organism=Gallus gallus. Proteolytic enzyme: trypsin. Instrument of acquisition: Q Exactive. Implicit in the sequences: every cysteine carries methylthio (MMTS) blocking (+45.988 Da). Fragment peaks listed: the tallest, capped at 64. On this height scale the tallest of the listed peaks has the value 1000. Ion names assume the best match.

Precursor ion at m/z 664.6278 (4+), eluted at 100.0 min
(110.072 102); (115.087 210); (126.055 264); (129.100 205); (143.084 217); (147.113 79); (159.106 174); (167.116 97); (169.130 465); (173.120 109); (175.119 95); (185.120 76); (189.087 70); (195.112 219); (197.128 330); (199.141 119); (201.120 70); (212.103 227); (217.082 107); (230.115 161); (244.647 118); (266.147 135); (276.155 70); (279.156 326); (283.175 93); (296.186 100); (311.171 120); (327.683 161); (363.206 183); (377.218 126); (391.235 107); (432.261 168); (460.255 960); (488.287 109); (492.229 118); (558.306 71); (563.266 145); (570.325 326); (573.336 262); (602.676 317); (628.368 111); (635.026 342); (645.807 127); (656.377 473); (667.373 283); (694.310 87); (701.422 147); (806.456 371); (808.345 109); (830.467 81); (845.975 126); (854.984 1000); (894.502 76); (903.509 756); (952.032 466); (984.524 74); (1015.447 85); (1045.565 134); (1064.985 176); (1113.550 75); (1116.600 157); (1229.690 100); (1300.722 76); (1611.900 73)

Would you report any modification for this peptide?
Negative.

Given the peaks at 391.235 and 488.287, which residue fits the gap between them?
The match is proline (P): gap 97.052, residue mass 97.053.

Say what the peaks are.
175.119 → y1 +R
573.336 → y5
830.467 → y7 +EK
1045.565 → y9 +NT
1116.600 → y10 +A
1229.690 → y11 +L
1300.722 → y12 +A
1611.900 → y15 +PTL
806.456 → y15++
854.984 → y16++ +P
570.325 → y16+++
903.509 → y17++ +P
602.676 → y17+++
952.032 → y18++ +P
635.026 → y18+++
667.373 → y19+++ +P
197.128 → b2 +PV
391.235 → b4 +PP
488.287 → b5 +P
656.377 → b7 +PA
845.975 → y16-H2O++
894.502 → y17-H2O++
167.116 → int(PP-CO)
195.112 → int(PP)
460.255 → int(PPPPA)

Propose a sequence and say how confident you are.
* PVPPPPAPPPPPTLALANTEKPTLSR: 99%
Probably co-isolated: AASVPVVFDEHHLSEVQNMASEEK (4+), giving y1 147.113, b3 230.115, y2 276.155, y4 492.229, y5 563.266, y6 694.310, y7 808.345